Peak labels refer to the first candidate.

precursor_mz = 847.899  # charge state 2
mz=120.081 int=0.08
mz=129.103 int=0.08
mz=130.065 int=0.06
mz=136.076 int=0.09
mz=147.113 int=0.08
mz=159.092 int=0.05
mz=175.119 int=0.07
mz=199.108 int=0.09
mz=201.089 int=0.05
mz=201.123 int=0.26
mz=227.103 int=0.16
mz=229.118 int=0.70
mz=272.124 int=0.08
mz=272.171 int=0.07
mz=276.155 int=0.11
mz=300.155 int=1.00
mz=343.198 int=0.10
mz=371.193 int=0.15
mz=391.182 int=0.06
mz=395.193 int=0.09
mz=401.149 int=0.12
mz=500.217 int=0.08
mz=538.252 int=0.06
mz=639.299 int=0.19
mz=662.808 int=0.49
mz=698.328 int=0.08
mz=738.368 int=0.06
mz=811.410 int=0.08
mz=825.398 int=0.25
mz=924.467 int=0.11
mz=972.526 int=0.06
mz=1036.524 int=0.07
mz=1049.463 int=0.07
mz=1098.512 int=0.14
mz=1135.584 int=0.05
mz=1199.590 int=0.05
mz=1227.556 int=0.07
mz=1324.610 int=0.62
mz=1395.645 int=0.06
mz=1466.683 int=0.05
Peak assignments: y1 (147.11); y2 (276.16); y3 (391.18); y4 (538.25); y5 (639.30); y6 (738.37); y7 (825.40); y8 (924.47); y9 (1098.51); y10 (1227.56); y11 (1324.61); y11²⁺ (662.81); y12 (1395.65); y12²⁺ (698.33); y13 (1466.68); b2 (229.12); b3 (300.16); b4 (371.19); y1-H2O (129.10); a2 (201.12); a4 (343.20); int. PE-CO (199.11); int. EA (201.09); int. PE (227.10); int. EAA (272.12); int. PEC(+71.04) (401.15); int. PEC(+71.04)V (500.22); imm F (120.08)
Top hit: VEAAPEC(+71.04)VSVTFDEK
ID confidence: 90%
Alternatives: none found
Mods: propionamide on C7
Formula: C73H115N17O27S
Monoisotopic mass: 1693.7869 Da
Explained intensity: 87%
Taxon: Ectocarpus siliculosus
Neutral mass: 1693.783 Da

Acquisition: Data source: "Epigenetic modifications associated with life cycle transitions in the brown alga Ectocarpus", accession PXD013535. Species of origin: Ectocarpus siliculosus. The proteins were cleaved with trypsin. The instrument was Q Exactive HF-X, and the fragmentation method was HCD.